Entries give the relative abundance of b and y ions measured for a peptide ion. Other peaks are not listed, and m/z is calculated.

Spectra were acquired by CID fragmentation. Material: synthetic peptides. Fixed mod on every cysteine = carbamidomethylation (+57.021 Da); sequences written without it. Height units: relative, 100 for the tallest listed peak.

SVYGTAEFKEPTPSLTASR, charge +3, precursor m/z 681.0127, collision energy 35
927.965 : 100 "y17²⁺"
731.405 : 82 "y7"
366.206 : 54 "y7²⁺"
655.817 : 47 "b12²⁺"
929.505 : 39 "y9"
846.434 : 37 "y16²⁺"
465.256 : 28 "y9²⁺"
767.399 : 28 "y14²⁺"
1310.626 : 26 "b12"
1112.526 : 24 "b10"
667.359 : 21 "y12²⁺"
634.352 : 17 "y6"
593.825 : 15 "y11²⁺"
817.923 : 14 "y15²⁺"
434.236 : 13 "y4"
547.320 : 11 "y5"
556.767 : 10 "b10²⁺"
855.388 : 8 "b8"
708.320 : 6 "b7"
350.171 : 5 "b3"
508.240 : 5 "b5"
579.277 : 5 "b6"
605.293 : 5 "b11²⁺"
804.401 : 5 "b15²⁺"
333.188 : 4 "y3"
832.452 : 4 "y8"
983.483 : 4 "b9"
407.193 : 3 "b4"
529.777 : 3 "y10²⁺"
747.859 : 3 "b14²⁺"
492.245 : 2 "b9²⁺"
890.444 : 2 "b17²⁺"
1058.548 : 1 "y10"

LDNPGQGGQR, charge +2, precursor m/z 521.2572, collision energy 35
699.353 : 100 "y7"
407.202 : 99 "y8²⁺"
417.220 : 36 "y4"
343.161 : 29 "b3"
350.180 : 29 "y7²⁺"
602.300 : 14 "y6"
813.396 : 14 "y8"
625.294 : 13 "b6"
229.118 : 11 "b2"
464.715 : 8 "y9²⁺"
545.279 : 8 "y5"
360.199 : 6 "y3"
497.235 : 4 "b5"
682.315 : 4 "b7"
175.119 : 3 "y1"
928.423 : 3 "y9"
303.178 : 2 "y2"
440.214 : 2 "b4"
867.396 : 2 "b9"

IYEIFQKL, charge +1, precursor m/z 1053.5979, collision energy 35
794.408 : 100 "b6"
406.197 : 70 "b3"
648.408 : 69 "y5"
535.324 : 57 "y4"
666.350 : 54 "b5"
922.503 : 49 "b7"
519.281 : 48 "b4"
777.451 : 48 "y6"
940.514 : 29 "y7"
388.255 : 16 "y3"

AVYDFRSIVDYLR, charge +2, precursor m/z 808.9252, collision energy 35
584.827 : 100 "y9²⁺"
1166.584 : 68 "b10"
451.266 : 54 "y3"
865.478 : 12 "y7"
1442.731 : 7 "b12"
566.293 : 6 "y4"
665.362 : 6 "y5"
752.373 : 4 "b6"
778.446 : 4 "y6"
1051.557 : 4 "b9"
642.341 : 3 "y10²⁺"
1329.647 : 3 "b11"
511.293 : 2 "y8²⁺"
723.872 : 2 "y11²⁺"
773.407 : 2 "y12²⁺"
952.489 : 2 "b8"
1168.647 : 2 "y9"
288.203 : 1 "y2"